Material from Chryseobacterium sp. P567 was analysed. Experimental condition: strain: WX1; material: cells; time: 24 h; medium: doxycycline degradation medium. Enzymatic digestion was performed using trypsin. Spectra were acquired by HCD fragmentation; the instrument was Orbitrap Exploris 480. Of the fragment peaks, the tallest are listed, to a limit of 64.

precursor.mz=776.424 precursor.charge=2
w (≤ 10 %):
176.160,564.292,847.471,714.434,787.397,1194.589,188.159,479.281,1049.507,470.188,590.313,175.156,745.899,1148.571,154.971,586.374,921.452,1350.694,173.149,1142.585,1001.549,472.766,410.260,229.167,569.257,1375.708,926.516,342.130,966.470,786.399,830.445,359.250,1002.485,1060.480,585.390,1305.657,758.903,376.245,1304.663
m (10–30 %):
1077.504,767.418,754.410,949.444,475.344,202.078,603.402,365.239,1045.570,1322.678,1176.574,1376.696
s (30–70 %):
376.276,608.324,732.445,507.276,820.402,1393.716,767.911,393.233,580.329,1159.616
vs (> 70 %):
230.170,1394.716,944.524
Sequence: unidentified
Measured neutral mass: 1550.833 Da